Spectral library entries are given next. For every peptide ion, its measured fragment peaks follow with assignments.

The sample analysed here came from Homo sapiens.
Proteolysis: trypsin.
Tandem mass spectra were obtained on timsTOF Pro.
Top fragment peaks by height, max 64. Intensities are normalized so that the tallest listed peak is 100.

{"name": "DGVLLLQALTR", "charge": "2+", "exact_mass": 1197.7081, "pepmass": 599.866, "mass": [236.166, 242.151, 244.129, 272.121, 276.171, 286.141, 313.182, 313.190, 334.183, 336.148, 341.216, 351.166, 355.207, 358.209, 385.210, 399.211, 399.227, 410.219, 425.277, 460.290, 461.276, 481.275, 483.765, 487.294, 492.182, 535.777, 547.222, 561.307, 572.847, 573.332, 581.267, 587.312, 588.345, 595.370, 611.385, 613.428, 630.295, 639.309, 647.342, 680.302, 680.392, 701.433, 729.478, 734.313, 739.437, 741.448, 742.385, 743.379, 758.442, 808.503, 809.498, 810.469, 814.516, 830.482, 831.495, 852.364, 858.451, 876.492, 927.614, 928.603, 937.601, 960.530, 975.485, 1045.558], "RelativeIntensity": [9, 8, 11, 11, 10, 9, 9, 9, 9, 7, 8, 8, 10, 10, 8, 9, 7, 7, 10, 28, 14, 8, 13, 10, 8, 7, 11, 11, 8, 10, 7, 10, 59, 8, 11, 8, 7, 9, 8, 7, 9, 100, 7, 8, 7, 13, 9, 9, 15, 7, 9, 8, 97, 9, 11, 9, 8, 9, 58, 30, 10, 8, 8, 15], "ann": ["", "int(LQ)", "a3", "b3", "y2", "", "", "int(LQA)", "", "", "", "", "", "", "b4", "", "", "", "", "y4", "", "", "", "", "", "", "", "", "", "", "", "", "y5", "", "b6", "", "", "", "", "", "", "y6", "", "", "b7", "", "", "", "", "", "", "b8", "y7", "", "", "", "", "", "y8", "", "", "", "", ""]}
Confidence: confident, 99%

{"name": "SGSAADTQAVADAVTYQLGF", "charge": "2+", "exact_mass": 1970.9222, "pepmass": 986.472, "mass": [284.200, 299.170, 303.130, 336.194, 339.169, 341.187, 393.180, 398.245, 412.261, 446.241, 464.258, 483.330, 494.292, 511.325, 552.345, 563.281, 573.264, 599.339, 611.268, 662.344, 664.316, 665.425, 678.311, 700.292, 718.300, 728.361, 731.875, 741.393, 745.835, 746.345, 766.465, 771.334, 775.422, 789.334, 790.354, 791.343, 791.400, 807.963, 808.489, 862.426, 863.438, 866.912, 870.448, 872.481, 876.484, 877.476, 888.405, 910.454, 919.452, 959.441, 977.529, 1014.496, 1056.539, 1074.476, 1084.535, 1146.513, 1205.654, 1244.576, 1305.701, 1306.706, 1330.604, 1345.615, 1462.739, 1464.736], "RelativeIntensity": [12, 26, 13, 32, 23, 15, 19, 17, 31, 19, 33, 17, 20, 27, 14, 41, 15, 20, 15, 14, 44, 54, 18, 14, 46, 32, 44, 16, 13, 30, 14, 32, 16, 37, 12, 13, 20, 100, 12, 16, 23, 13, 15, 48, 40, 20, 89, 18, 31, 17, 62, 13, 24, 17, 25, 17, 17, 29, 40, 42, 16, 25, 37, 15], "ann": ["", "int(QAV)", "b4", "y3", "", "", "", "", "", "y4-18", "", "", "", "", "", "", "", "", "", "", "", "", "", "b8-18", "b8", "y6", "", "", "", "", "", "b9-18", "", "b9", "", "", "", "", "", "", "", "", "", "", "", "", "b10", "", "", "b11", "", "", "", "b12", "y10", "", "", "b14", "", "", "", "b15", "", ""]}
Confidence: confident, 99%

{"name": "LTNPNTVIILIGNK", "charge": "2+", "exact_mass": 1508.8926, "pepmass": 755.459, "mass": [221.105, 249.099, 261.154, 270.144, 283.152, 311.176, 318.179, 329.177, 362.185, 387.190, 395.195, 410.171, 421.228, 431.259, 445.281, 466.745, 468.211, 482.055, 525.301, 543.354, 544.345, 574.809, 582.361, 582.866, 583.360, 591.365, 591.885, 606.375, 619.380, 621.353, 624.307, 631.357, 631.866, 639.388, 640.350, 640.379, 648.391, 648.890, 657.429, 679.365, 721.843, 735.397, 737.925, 740.393, 746.446, 747.436, 751.465, 753.484, 770.510, 771.525, 819.412, 869.581, 881.431, 933.464, 951.450, 970.631, 1084.682, 1086.672, 1147.595, 1148.598, 1163.711, 1179.584, 1181.722, 1295.766], "RelativeIntensity": [29, 57, 10, 9, 14, 27, 17, 9, 18, 12, 17, 10, 15, 63, 21, 9, 31, 9, 18, 10, 52, 13, 14, 19, 46, 81, 13, 11, 9, 13, 20, 11, 17, 27, 10, 15, 19, 26, 80, 10, 10, 9, 13, 19, 22, 20, 13, 9, 96, 38, 10, 50, 11, 26, 13, 67, 30, 9, 40, 50, 11, 10, 100, 23], "ann": ["", "", "y2", "", "", "b3-18", "y3", "b3", "", "", "", "", "", "y4", "", "", "", "", "int(PNTVI)", "", "y5", "", "y11-18^2", "y11-18^2+i", "", "y11^2", "", "", "", "", "b6-17", "", "", "y12-18^2", "", "", "y12^2", "y12^2+i", "y6", "", "", "", "", "b7", "prec-18^2", "", "", "y7-17", "y7", "", "", "y8", "", "", "", "y9", "y10", "", "", "", "y11-18", "", "y11", "y12"]}
Confidence: confident, 99%